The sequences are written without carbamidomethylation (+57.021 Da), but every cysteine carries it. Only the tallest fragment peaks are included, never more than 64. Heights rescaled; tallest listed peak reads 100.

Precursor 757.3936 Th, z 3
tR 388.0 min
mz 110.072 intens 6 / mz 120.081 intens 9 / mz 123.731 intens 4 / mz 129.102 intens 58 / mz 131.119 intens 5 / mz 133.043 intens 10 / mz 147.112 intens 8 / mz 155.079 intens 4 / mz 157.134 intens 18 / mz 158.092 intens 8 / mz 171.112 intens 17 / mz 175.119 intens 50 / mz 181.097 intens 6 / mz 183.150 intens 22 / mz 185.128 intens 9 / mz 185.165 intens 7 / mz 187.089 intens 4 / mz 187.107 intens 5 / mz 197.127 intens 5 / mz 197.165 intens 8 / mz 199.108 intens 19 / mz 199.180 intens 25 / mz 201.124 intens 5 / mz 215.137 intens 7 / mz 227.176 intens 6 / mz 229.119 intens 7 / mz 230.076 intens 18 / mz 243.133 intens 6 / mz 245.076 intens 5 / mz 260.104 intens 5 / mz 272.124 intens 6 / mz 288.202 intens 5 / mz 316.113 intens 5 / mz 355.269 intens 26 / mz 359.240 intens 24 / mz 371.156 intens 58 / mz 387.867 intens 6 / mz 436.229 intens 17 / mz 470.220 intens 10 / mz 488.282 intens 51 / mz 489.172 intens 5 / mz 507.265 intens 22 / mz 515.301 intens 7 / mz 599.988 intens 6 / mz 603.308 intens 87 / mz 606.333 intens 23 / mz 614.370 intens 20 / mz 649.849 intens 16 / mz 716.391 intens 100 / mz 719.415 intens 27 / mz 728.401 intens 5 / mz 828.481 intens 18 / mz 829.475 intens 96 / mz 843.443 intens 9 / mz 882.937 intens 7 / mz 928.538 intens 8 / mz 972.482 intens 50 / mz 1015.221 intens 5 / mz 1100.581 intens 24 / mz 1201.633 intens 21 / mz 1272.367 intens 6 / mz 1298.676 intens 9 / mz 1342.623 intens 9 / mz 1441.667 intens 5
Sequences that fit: {"KIICVNDEPTGDVLLDEALR": 0.99}
Modifications: only the fixed ones
Molecular formula: C97H164N26O34S
Calculated monoisotopic mass: 2269.1624 Da
Precursor error: -1.5 ppm
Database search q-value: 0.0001
Protein: Golgi phosphoprotein 3 (TRIADDRAFT_23040, B3RSG5)
Residues: 108-127
Order not shown by the fragments: K1-I3, G11-D12
Fragment matches:
| m/z | ion |
|---|---|
| 175.119 | y(1) +R |
| 288.202 | y(2) +L |
| 359.240 | y(3) +A |
| 488.282 | y(4) +E |
| 603.308 | y(5) +D |
| 716.391 | y(6) +L |
| 829.475 | y(7) +L |
| 928.538 | y(8) +V |
| 1100.581 | y(10) +GD |
| 1201.633 | y(11) +T |
| 1298.676 | y(12) +P |
| 649.849 | y(12)++ |
| 355.269 | b(3) +KII |
| 515.301 | b(4) +C |
| 614.370 | b(5) +V |
| 728.401 | b(6) +N |
| 843.443 | b(7) +D |
| 972.482 | b(8) +E |
| 1342.623 | b(12) |
| 158.092 | y(1)-NH3 |
| 882.937 | b(16)-H2O++ |
| 157.134 | AL-CO internal |
| 171.112 | PT-CO internal |
| 181.097 | PT-H2O internal |
| 185.128 | AL internal |
| 199.108 | PT internal |
| 199.180 | II-CO internal |
| 201.124 | LD-CO internal |
| 227.176 | II internal |
| 229.119 | LD internal |
| 230.076 | ND internal |
| 245.076 | DE internal |
| 260.104 | CV internal |
| 272.124 | GDV internal |
| 316.113 | DEA internal |
| 371.156 | PTGD internal |
| 470.220 | PTGDV internal |
| 489.172 | CVND internal |
| 133.043 | imm(C(cam)) |

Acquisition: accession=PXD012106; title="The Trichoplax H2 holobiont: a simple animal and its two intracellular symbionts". The sample was prepared from Trichoplax sp. H2. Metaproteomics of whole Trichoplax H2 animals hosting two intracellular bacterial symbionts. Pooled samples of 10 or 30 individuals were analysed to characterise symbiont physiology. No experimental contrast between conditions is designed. Experimental condition: material: whole animals. The digestion used trypsin. MS/MS on Q Exactive, fragmentation by HCD.